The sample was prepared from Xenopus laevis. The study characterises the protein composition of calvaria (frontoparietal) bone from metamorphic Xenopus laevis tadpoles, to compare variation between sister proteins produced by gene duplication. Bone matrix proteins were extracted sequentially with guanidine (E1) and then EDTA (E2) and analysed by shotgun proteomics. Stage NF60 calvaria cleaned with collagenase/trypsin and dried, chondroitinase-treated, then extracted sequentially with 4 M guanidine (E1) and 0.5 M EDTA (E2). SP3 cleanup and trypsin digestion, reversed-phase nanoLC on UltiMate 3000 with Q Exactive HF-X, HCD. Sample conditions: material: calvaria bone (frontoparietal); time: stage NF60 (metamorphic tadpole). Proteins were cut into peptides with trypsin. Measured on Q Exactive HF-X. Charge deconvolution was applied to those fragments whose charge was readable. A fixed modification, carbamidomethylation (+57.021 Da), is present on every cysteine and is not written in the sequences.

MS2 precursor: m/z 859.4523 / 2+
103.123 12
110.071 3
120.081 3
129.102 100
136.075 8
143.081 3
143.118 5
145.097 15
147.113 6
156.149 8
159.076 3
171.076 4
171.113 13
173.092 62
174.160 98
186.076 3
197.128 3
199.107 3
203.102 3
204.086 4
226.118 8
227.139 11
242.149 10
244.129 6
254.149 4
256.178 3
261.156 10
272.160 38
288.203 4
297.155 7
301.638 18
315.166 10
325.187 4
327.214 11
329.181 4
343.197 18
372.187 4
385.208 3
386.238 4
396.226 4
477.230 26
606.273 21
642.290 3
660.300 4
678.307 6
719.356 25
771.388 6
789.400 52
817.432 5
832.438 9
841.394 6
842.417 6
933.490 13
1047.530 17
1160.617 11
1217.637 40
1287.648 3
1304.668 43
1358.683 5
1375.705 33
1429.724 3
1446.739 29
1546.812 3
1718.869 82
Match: TAVAASGLNTLLESENK (confidence 99%)
Chemical formula: C72H124N20O28
Precursor mass error: +0.4 ppm
Matched intensity: 59%
Cleavages seen: 14 of 16
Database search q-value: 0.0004
From protein: Transforming growth factor-beta-induced protein ig-h3 (tgfbi.L, Q5PQ61)
Residues: 252-268
Observed mass: 1716.890 Da
Order not fixed by the main ion series: T1-A2, S14-E15
Explained peaks:
| m/z | ion |
|---|---|
| 129.102 | y1-H2O |
| 173.092 | b2 |
| 1304.668 | y12 |
| 1217.637 | y11 |
| 272.160 | b3 |
| 1375.705 | y13 |
| 1446.739 | y14 |
| 477.230 | y4 |
| 719.356 | y6 |
| 606.273 | y5 |
| 343.197 | b4 |
| 1047.530 | y9 |
| 145.097 | a2 |
| 171.113 | int AV |
| 933.490 | y8 |
| 1160.617 | y10 |
| 261.156 | y2 |
| 242.149 | int AVA |
| 832.438 | y7 |
| 147.113 | y1 |
| 244.129 | y2-NH3 |
| 1358.683 | y13-NH3 |
| 143.118 | int AV-CO |
| 325.187 | b4-H2O |
| 372.187 | y3-H2O |
| 254.149 | b3-H2O |
| 396.226 | b5-H2O |
| 329.181 | int LNT |
| 143.081 | int AA |
| 1287.648 | y12-NH3 |
| 159.076 | int AS |
| 1429.724 | y14-NH3 |